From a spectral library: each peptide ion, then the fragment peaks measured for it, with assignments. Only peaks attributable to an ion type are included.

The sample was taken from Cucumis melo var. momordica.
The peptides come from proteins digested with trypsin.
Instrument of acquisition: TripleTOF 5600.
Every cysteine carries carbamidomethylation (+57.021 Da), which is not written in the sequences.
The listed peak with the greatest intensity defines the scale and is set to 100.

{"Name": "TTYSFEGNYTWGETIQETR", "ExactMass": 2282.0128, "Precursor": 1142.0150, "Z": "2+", "peak_list": [[120.080, 3, "immonium F"], [136.075, 20, "immonium Y"], [185.093, 3, "b_2-18"], [203.105, 8, "b_2"], [251.104, 4, "YS internal"], [265.120, 3, "TY internal"], [276.166, 15, "y_2"], [277.119, 3, "FE internal"], [334.140, 5, "FEG internal"], [348.154, 12, "b_3-18"], [364.152, 3, "SFE internal"], [366.165, 4, "b_3"], [405.209, 19, "y_3"], [435.186, 12, "b_4-18"], [453.195, 12, "b_4"], [516.241, 2, "y_4-17"], [527.214, 4, "YSFE internal"], [533.267, 33, "y_4"], [572.266, 3, "a_5"], [582.254, 12, "b_5-18"], [600.260, 4, "b_5"], [646.352, 17, "y_5"], [711.300, 12, "b_6-18"], [729.313, 7, "b_6"], [747.401, 28, "y_6"], [768.315, 5, "b_7-18"], [876.436, 14, "y_7"], [882.365, 5, "b_8-18"], [883.351, 3, "b_8-17"], [900.368, 8, "b_8"], [915.448, 3, "y_8-18"], [933.462, 100, "y_8"], [1045.423, 5, "b_9-18"], [1046.414, 3, "b_9-17"], [1063.435, 19, "b_9"], [1119.542, 67, "y_9"], [1146.467, 5, "b_10-18"], [1164.478, 6, "b_10"], [1202.569, 3, "y_10-18"], [1220.588, 100, "y_10"], [1332.548, 7, "b_11-18"], [1350.573, 4, "b_11"], [1365.630, 6, "y_11-18"], [1383.651, 61, "y_11"], [1480.660, 2, "y_12-17"], [1497.697, 27, "y_12"]]}
Certainty: 0.99

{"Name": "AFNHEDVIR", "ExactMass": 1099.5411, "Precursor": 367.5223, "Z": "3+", "peak_list": [[110.071, 14, "immonium H"], [120.081, 85, "immonium F"], [175.118, 13, "y_1"], [191.118, 55, "a_2"], [219.116, 5, "b_2"], [252.110, 11, "NH internal"], [262.116, 4, "FN internal"], [288.202, 14, "y_2"], [381.150, 4, "NHE internal"], [387.272, 19, "y_3"], [432.716, 2, "y_7-18(2+)"], [496.179, 5, "NHED internal"], [502.294, 37, "y_4"], [506.254, 4, "y_8-18(2+)"], [613.326, 2, "y_5-18"], [631.343, 64, "y_5"], [697.264, 2, "b_6-17"], [714.292, 7, "b_6"], [768.401, 29, "y_6"], [865.417, 11, "y_7-17"], [882.441, 91, "y_7"], [1012.502, 33, "y_8-17"], [1029.509, 100, "y_8"]]}
Certainty: 0.99